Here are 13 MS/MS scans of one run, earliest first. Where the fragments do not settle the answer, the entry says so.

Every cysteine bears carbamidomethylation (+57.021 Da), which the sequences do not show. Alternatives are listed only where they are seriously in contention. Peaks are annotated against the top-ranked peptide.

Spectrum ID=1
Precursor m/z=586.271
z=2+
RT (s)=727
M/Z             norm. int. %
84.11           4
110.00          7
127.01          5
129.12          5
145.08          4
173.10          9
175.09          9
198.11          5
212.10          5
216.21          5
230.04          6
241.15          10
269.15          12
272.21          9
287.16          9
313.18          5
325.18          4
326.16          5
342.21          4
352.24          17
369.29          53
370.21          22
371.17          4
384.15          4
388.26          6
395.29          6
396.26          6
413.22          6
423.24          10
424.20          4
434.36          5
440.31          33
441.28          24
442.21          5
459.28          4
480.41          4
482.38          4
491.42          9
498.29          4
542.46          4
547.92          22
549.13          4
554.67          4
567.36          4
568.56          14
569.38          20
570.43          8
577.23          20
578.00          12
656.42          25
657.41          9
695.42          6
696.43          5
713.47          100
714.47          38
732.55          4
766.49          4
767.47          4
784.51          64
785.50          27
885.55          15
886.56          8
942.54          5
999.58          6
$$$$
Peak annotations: y1 175.09; y2 272.21; y3 369.29; y4 440.31; y5 569.38; y6 656.42; y7 713.47; y8 784.51; y9 885.55; y10 942.54; y11 999.58; b2 173.10; b3 230.04; b4 287.16; b5 388.26; b6 459.28; y3-17 352.24; y4-17 423.24; y7-18 695.42; y8-18 766.49; y11-18^2 491.42; b3-18 212.10; b4-18 269.15; b7-18 498.29; a2 145.08; precursor-18^2 577.23; y4-17 isotope 424.20; y5 isotope 570.43; y6 isotope 657.41; y7 isotope 714.47; y8 isotope 785.50; y9 isotope 886.56
Sequences that fit:
* GDGGTAGSEAPPR | 99%
Theoretical neutral mass: 1170.5265 Da | Cleavages seen: 11 of 12 | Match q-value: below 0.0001 | From protein: Transmembrane protein (TGME49_290700, S8EX63) | Observed mass: 1170.527 Da

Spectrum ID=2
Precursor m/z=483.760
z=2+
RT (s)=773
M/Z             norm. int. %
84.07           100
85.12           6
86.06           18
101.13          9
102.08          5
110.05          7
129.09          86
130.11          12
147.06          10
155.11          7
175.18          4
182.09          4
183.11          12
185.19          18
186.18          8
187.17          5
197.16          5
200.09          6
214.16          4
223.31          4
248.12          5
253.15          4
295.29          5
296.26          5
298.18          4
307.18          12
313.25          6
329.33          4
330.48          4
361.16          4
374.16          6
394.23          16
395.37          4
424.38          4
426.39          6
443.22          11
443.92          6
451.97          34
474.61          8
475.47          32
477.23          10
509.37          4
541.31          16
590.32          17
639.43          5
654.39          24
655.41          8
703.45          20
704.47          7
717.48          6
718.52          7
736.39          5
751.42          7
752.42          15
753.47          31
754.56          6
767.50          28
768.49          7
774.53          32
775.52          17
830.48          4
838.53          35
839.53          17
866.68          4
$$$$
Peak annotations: y1 147.06; y2 307.18; y3 394.23; y4 541.31; y5 654.39; y6 767.50; y7 838.53; b3 313.25; b4 426.39; y1-18 129.09; b2-17 183.11; b3-18 295.29; b3-17 296.26; a1 101.13; Imm-L/I 86.06; y3 isotope 395.37; y5 isotope 655.41; y6 isotope 768.49; y7 isotope 839.53
Sequences that fit:
* KAILM[Oxidation]SCK | 99%
Theoretical neutral mass: 965.5038 Da | Cleavages seen: 7 of 7 | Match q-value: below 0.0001 | From protein: COPI associated protein, putative (TGME49_260500, A0A125YRL0) | Observed mass: 965.505 Da

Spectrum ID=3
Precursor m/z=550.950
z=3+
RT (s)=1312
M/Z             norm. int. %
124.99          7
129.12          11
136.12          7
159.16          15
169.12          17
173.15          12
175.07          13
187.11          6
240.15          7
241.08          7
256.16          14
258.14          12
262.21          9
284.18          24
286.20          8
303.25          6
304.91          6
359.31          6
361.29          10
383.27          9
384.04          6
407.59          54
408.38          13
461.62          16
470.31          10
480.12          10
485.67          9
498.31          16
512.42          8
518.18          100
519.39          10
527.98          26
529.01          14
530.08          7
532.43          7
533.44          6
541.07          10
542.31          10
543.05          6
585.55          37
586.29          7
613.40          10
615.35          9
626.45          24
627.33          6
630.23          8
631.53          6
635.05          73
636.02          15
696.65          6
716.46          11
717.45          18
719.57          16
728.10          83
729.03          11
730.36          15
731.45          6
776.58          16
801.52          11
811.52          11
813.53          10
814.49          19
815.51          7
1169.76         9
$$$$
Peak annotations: y1 175.07; y2 262.21; y3 361.29; y4 498.31; y5 626.45; y7 811.52; y8^2 470.31; y9^2 527.98; y10 1169.76; y10^2 585.55; y11^2 635.05; y12^2 728.10; y12^3 485.67; y13^2 776.58; y13^3 518.18; b3 383.27; a2 169.12; Imm-W 159.16; y5 isotope 627.33
Sequences that fit:
* VPWVDDQGKQHVSR | 99%
Theoretical neutral mass: 1649.8274 Da | Cleavages seen: 12 of 13 | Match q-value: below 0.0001 | From protein: glutamate dehydrogenase (NADP(+)) (TGME49_293180, A0A125YZM4) | Observed mass: 1649.828 Da

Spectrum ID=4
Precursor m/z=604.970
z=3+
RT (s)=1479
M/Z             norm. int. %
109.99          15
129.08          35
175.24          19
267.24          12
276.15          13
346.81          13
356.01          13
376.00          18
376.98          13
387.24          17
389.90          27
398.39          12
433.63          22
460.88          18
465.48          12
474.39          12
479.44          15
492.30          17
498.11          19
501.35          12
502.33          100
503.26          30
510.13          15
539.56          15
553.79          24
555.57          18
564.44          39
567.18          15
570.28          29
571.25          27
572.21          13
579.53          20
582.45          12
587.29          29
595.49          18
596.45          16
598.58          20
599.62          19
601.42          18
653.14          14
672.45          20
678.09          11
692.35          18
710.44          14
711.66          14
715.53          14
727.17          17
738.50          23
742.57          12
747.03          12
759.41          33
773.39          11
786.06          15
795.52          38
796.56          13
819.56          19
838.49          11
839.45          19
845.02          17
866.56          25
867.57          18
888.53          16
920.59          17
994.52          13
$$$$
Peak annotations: y2 276.15; y4 502.33; y5 601.42; y6 672.45; y7 819.56; y8^2 474.39; y9^2 510.13; y14^2 715.53; b7 738.50; b8 795.52; b8^2 398.39; b9 866.56; b10 994.52; b10^2 498.11; y1-18 129.08; y3-18 387.24; a7 710.44; y4 isotope 503.26; b8 isotope 796.56
Sequences that fit:
* NRLEGPAGAQM[Oxidation]AVPEEK | 99%
Theoretical neutral mass: 1811.8836 Da | Cleavages seen: 9 of 16 | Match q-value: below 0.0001 | From protein: Pyridine nucleotide-disulfide oxidoreductase domain-containing protein (TGME49_261030, S8F4E0) | Observed mass: 1811.888 Da

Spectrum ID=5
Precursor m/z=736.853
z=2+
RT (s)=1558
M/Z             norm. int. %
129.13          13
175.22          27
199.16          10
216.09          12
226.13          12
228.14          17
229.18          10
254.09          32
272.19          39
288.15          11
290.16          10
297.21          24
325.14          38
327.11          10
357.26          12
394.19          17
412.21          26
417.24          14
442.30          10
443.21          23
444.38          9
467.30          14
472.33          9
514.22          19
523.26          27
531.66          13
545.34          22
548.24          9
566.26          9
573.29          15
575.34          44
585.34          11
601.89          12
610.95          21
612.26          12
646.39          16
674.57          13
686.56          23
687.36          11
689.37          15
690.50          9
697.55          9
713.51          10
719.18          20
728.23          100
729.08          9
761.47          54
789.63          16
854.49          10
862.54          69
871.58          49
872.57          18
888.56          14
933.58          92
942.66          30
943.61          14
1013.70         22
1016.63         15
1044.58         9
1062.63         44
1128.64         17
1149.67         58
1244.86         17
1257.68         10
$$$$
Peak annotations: y1 175.22; y2 272.19; y4 472.33; y5 573.29; y6 686.56; y8 871.58; y9 942.66; y10 1013.70; y11 1128.64; y12 1257.68; b2 216.09; b2-17 199.16; b4-18 442.30; b4-17 443.21; b5-17 514.22; b6-17 585.34; a11 1044.58; precursor-18^2 728.23; b4-17 isotope 444.38; y6 isotope 687.36; y8 isotope 872.57; y9 isotope 943.61
Sequences that fit:
* QSEDAAGQLTAEPR | 99%
Theoretical neutral mass: 1471.6903 Da | Cleavages seen: 10 of 13 | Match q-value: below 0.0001 | From protein: Uncharacterized protein (TGME49_232150, S8EZT1) | Observed mass: 1471.691 Da

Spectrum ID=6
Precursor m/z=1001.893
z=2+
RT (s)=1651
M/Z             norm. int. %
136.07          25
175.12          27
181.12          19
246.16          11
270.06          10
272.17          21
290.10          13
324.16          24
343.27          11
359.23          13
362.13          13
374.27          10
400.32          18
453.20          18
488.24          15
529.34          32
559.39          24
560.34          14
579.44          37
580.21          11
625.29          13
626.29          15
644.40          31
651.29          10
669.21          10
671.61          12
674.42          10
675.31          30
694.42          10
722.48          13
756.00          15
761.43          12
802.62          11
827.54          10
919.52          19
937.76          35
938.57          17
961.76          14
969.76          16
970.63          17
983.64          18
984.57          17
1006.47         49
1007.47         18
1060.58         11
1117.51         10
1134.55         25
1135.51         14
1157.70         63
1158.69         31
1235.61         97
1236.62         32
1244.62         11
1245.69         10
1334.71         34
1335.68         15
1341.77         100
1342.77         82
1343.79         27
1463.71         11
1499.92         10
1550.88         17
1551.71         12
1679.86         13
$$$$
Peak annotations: y1 175.12; y2 272.17; y3 343.27; y4 400.32; y5 529.34; y6 644.40; y8 919.52; y9 1006.47; y10 1134.55; y11 1235.61; y12 1334.71; y13 1463.71; y15 1679.86; b2 324.16; b3 453.20; b5 669.21; b10 1244.62; y6-18 626.29; y10-17 1117.51; b5-18 651.29; y9 isotope 1007.47; y10 isotope 1135.51; y11 isotope 1236.62; b10 isotope 1245.69; y12 isotope 1335.68
Sequences that fit:
* YCESEVTQSCDDEGAPR | 99%
Theoretical neutral mass: 2001.7680 Da | Cleavages seen: 15 of 16 | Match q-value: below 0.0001 | From protein: Cysteine repeat modular protein B (TGRH88_015880, A0A7J6KC99) | Observed mass: 2001.771 Da

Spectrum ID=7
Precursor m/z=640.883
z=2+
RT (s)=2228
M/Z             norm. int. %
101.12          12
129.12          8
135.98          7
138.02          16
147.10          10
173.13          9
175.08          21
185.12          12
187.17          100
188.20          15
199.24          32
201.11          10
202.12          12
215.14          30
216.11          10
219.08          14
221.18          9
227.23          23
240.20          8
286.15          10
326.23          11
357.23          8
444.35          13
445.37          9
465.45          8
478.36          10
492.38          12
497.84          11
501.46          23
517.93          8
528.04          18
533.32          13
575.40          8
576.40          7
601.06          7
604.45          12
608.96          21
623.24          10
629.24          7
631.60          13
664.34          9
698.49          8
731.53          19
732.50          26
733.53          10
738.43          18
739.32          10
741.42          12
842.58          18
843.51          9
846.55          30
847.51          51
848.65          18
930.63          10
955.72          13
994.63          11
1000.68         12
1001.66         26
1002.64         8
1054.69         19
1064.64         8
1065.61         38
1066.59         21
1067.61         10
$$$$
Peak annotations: y1 147.10; y5 604.45; y6 741.42; y7 842.58; y8 955.72; y8^2 478.36; y9 1054.69; y9^2 528.04; b2 227.23; b3 326.23; y1-18 129.12; a2 199.24; y7 isotope 843.51
Sequences that fit:
* LIVLTHQDTIK | 90%
Theoretical neutral mass: 1279.7500 Da | Cleavages seen: 6 of 10 | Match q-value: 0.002 | From protein: Uncharacterized protein (TGME49_266080, S8EZ69) | Observed mass: 1279.751 Da

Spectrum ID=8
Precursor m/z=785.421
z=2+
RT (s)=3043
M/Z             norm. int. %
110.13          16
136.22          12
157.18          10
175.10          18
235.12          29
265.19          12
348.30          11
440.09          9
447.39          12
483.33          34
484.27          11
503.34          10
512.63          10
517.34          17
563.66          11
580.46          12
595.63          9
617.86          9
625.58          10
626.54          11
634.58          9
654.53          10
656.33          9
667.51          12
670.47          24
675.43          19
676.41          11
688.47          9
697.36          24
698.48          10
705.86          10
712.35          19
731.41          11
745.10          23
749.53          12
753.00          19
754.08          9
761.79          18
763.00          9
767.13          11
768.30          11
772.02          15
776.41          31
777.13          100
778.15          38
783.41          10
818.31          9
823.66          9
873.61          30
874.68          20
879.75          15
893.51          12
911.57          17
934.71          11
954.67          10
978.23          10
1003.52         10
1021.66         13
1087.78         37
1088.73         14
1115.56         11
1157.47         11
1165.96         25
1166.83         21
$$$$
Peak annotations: y1 175.10; y9 873.61; y11 1087.78; b5 483.33; b7 697.36; y1-18 157.18; b13^2 or y6-18 626.54; precursor-18^2 776.41; b5 isotope 484.27; y9 isotope 874.68; y11 isotope 1088.73
Sequences that fit:
* RGGPDVDASAVILGSR | 90%
Theoretical neutral mass: 1568.8271 Da | Cleavages seen: 3 of 15 | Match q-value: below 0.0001 | From protein: Rhoptry neck protein RON5 (RON5, S8ERS3) | Observed mass: 1568.827 Da

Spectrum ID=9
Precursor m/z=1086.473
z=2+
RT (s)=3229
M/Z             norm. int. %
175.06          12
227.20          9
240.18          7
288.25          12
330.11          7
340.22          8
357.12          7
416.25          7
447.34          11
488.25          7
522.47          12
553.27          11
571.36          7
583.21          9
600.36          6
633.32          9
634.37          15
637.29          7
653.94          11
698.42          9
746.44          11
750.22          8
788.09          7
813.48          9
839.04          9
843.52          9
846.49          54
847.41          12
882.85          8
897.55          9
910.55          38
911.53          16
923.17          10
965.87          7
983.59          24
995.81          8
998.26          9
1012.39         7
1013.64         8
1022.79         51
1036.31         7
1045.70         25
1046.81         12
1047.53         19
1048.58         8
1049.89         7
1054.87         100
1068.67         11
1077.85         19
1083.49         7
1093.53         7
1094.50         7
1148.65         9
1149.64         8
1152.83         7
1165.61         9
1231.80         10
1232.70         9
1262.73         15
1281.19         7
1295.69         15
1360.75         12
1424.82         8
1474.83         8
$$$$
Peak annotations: y6 698.42; y7 813.48; y8 910.55; y9 1047.53; y10 1148.65; y11 1295.69; y12 1424.82; b11 1262.73; b13 1474.83; y2-18 288.25; y4-17 447.34; b5-18 488.25; precursor-18^2 1077.85; y8 isotope 911.53; y9 isotope 1048.58; y10 isotope 1149.64
Sequences that fit:
* LSM[Oxidation]GTELEFTHPDM[Oxidation]SSAMR | 60%
* LSM[Oxidation]GTELEFTHPDMSSAM[Oxidation]R | 30%
From protein: Eukaryotic porin, putative (TGME49_218280, A0A125YIH2) | Observed mass: 2170.931 Da

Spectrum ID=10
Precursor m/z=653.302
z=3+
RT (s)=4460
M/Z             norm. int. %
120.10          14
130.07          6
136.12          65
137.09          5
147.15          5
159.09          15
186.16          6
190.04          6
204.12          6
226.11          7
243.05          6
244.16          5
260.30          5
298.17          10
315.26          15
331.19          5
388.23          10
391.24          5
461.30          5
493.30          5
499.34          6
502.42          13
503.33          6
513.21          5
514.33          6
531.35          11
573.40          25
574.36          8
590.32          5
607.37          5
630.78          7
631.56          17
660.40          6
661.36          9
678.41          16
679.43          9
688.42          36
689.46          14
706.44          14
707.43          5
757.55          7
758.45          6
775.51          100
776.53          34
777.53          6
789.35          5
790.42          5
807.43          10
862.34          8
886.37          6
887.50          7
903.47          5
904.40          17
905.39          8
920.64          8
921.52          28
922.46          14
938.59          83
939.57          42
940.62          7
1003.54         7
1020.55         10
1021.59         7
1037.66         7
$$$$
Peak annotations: y1 147.15; y2 260.30; y5 502.42; y6 573.40; y7 688.42; y8 775.51; y9 938.59; y10 1037.66; b2 315.26; b4 531.35; b5 678.41; b6 807.43; b7 921.52; b8 1020.55; b2-17 298.17; b4-17 514.33; b5-18 660.40; b5-17 661.36; b6-18 789.35; b7-18 903.47; b7-17 904.40; b8-17 1003.54; y8^2 or y4 388.23; Imm-F 120.10; Imm-Y 136.12; y6 isotope 574.36; b5 isotope 679.43; y7 isotope 689.46; y8 isotope 776.53; b7-17 isotope 905.39; b7 isotope 922.46; y9 isotope 939.57; b8 isotope 1021.59
Sequences that fit:
* WQSEFENVYSDANGALK | 99%
Theoretical neutral mass: 1956.8854 Da | Cleavages seen: 12 of 16 | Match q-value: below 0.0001 | From protein: acid phosphatase (GAP50, A0A125YT84) | Observed mass: 1956.884 Da

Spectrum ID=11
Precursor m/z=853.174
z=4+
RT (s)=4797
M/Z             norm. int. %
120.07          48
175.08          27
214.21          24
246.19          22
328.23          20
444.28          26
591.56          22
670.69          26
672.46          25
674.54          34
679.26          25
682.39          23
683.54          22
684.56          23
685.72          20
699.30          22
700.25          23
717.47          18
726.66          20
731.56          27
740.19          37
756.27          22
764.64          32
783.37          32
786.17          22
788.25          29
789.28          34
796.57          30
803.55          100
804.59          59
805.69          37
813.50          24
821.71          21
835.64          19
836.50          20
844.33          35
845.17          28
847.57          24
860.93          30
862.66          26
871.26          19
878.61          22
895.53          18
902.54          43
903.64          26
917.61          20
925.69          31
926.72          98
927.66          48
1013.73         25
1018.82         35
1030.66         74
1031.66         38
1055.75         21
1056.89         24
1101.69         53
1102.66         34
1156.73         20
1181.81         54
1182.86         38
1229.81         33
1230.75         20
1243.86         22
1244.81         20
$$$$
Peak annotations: y1 175.08; y2 246.19; y4 444.28; y6 672.46; y7 803.55; y8 902.54; y9 1030.66; y10 1101.69; y11 1229.81; b13^2 740.19; b15^2 860.93; b16-18^2 925.69; b21-18^2 1181.81; a2 214.21; Imm-F 120.07; y7 isotope 804.59; y8 isotope 903.64; y9 isotope 1031.66; y10 isotope 1102.66; y11 isotope 1230.75
Sequences that fit:
* QLSVEM[Oxidation]NPHLEALNQFNAQQAQVMNNVVAR | 99%
Theoretical neutral mass: 3408.6667 Da | Cleavages seen: 11 of 29 | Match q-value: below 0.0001 | From protein: Alveolin domain containing intermediate filament IMC7 (IMC7, S8GJM7) | Observed mass: 3408.667 Da

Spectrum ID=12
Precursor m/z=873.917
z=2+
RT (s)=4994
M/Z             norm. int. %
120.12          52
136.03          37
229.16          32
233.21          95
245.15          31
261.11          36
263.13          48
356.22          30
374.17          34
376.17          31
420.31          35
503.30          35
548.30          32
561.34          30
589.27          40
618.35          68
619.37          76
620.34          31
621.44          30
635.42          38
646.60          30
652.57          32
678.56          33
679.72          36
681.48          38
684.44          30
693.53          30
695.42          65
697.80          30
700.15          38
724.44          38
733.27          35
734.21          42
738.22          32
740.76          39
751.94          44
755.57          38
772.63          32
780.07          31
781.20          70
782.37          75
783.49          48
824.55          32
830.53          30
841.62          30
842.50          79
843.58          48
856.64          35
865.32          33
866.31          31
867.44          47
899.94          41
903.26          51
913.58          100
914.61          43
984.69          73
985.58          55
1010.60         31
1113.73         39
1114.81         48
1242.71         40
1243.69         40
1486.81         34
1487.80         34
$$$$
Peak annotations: y4 420.31; y5 548.30; y6 695.42; y7 842.50; y8 913.58; y9 984.69; y10 1113.73; y11 1242.71; y13 1486.81; b2 261.11; b3 376.17; a2 233.21; precursor-18^2 865.32; Imm-F 120.12; y7 isotope 843.58; y8 isotope 914.61; y9 isotope 985.58; y13 isotope 1487.80
Sequences that fit:
* LFDEEEAAFFQSSVK | 99%
Theoretical neutral mass: 1745.8148 Da | Cleavages seen: 10 of 14 | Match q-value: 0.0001 | From protein: Transmembrane protein (TGME49_264600, A0A125YW62) | Observed mass: 1745.819 Da

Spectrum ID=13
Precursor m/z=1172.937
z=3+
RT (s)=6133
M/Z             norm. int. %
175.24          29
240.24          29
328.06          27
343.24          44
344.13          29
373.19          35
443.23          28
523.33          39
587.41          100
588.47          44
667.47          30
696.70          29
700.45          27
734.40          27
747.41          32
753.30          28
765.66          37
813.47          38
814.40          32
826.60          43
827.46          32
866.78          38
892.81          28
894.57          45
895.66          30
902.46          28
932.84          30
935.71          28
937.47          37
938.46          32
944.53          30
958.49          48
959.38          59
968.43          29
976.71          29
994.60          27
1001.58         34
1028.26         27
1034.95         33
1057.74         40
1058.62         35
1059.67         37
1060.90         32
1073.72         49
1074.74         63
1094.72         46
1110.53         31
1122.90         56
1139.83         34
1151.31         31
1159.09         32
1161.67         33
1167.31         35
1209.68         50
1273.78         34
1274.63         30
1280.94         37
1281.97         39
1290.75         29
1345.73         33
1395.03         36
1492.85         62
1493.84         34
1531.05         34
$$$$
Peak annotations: y3 343.24; y5 587.41; y6 700.45; y8 958.49; y9 1057.74; y11 1273.78; y13 1531.05; b4 443.23; b8 826.60; b13 1290.75; b15 1492.85; b18^2 866.78; b23^2 1122.90; precursor-18^3 1167.31; y5 isotope 588.47; y11 isotope 1274.63; b15 isotope 1493.84
Sequences that fit:
* ETLVIGGRPPGNVSDPAALAAWADTVEELPM[Oxidation]PVK | 90%
Theoretical neutral mass: 3515.7970 Da | Cleavages seen: 12 of 33 | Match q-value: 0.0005 | From protein: Perforin-like protein PLP1 (PLP1, S8F8Y9) | Observed mass: 3515.789 Da

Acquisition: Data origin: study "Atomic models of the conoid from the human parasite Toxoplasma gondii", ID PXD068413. The origin of the sample is Toxoplasma gondii. The digest was prepared with trypsin. Mass spectrometer: Orbitrap Eclipse. Fragments were measured at unit resolution, so match them within 0.5 m/z.